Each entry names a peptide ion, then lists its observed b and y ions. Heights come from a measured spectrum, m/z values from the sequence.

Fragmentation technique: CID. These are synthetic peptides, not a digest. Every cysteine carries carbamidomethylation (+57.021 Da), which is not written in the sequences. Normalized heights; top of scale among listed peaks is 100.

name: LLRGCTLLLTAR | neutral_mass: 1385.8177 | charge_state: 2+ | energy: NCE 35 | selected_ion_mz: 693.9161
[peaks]
227.175, 4 (b(2))
246.156, 5 (y(2))
347.204, 12 (y(3))
351.192, 1 (b(6)(2+))
383.277, 20 (b(3))
440.298, 3 (b(4))
460.288, 18 (y(4))
464.276, 3 (b(8)(2+))
474.271, 2 (y(8)(2+))
502.781, 1 (y(9)(2+))
571.342, 7 (b(10)(2+))
573.372, 19 (y(5))
580.832, 21 (y(10)(2+))
600.329, 3 (b(5))
606.860, 2 (b(11)(2+))
637.374, 13 (y(11)(2+))
686.456, 14 (y(6))
701.376, 5 (b(6))
787.504, 20 (y(7))
814.460, 22 (b(7))
927.544, 39 (b(8))
947.534, 15 (y(8))
1004.556, 100 (y(9))
1040.629, 38 (b(9))
1141.676, 15 (b(10))
1160.657, 1 (y(10))
1212.713, 28 (b(11))
1273.741, 1 (y(11))
//

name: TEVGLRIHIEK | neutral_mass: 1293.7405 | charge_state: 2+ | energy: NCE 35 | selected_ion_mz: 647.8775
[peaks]
231.098, 11 (b(2))
276.155, 17 (y(2))
330.166, 4 (b(3))
385.232, 1 (b(7)(2+))
387.187, 4 (b(4))
389.239, 17 (y(3))
398.245, 1 (y(6)(2+))
453.761, 25 (b(8)(2+))
483.298, 7 (y(8)(2+))
500.271, 4 (b(5))
510.303, 23 (b(9)(2+))
526.298, 12 (y(4))
532.832, 84 (y(9)(2+))
574.825, 100 (b(10)(2+))
597.354, 5 (y(10)(2+))
639.382, 93 (y(5))
656.373, 11 (b(6))
769.457, 17 (b(7))
795.484, 9 (y(6))
906.516, 45 (b(8))
908.568, 3 (y(7))
965.589, 14 (y(8))
1019.600, 55 (b(9))
1064.657, 12 (y(9))
1148.642, 24 (b(10))
//

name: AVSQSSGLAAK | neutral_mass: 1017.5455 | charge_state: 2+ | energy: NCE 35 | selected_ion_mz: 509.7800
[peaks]
147.113, 1 (y(1))
171.113, 18 (b(2))
218.150, 6 (y(2))
258.145, 7 (b(3))
289.187, 8 (y(3))
317.182, 1 (y(7)(2+))
381.211, 2 (y(8)(2+))
386.203, 27 (b(4))
402.271, 2 (y(4))
424.727, 100 (y(9)(2+))
459.293, 12 (y(5))
473.235, 13 (b(5))
474.261, 8 (y(10)(2+))
546.325, 22 (y(6))
560.267, 4 (b(6))
617.289, 2 (b(7))
633.357, 33 (y(7))
730.373, 5 (b(8))
761.415, 10 (y(8))
801.410, 7 (b(9))
848.447, 80 (y(9))
872.447, 8 (b(10))
//

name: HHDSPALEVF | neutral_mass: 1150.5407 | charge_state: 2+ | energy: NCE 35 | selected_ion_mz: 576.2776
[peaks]
166.086, 2 (y(1))
265.155, 7 (y(2))
275.125, 1 (b(2))
323.141, 1 (b(6)(2+))
379.683, 5 (b(7)(2+))
390.152, 1 (b(3))
394.197, 2 (y(3))
444.204, 62 (b(8)(2+))
477.184, 3 (b(4))
493.738, 100 (b(9)(2+))
507.281, 1 (y(4))
645.274, 4 (b(6))
675.371, 2 (y(6))
758.358, 8 (b(7))
762.403, 1 (y(7))
877.430, 1 (y(8))
887.401, 25 (b(8))
986.469, 6 (b(9))
1014.489, 1 (y(9))
//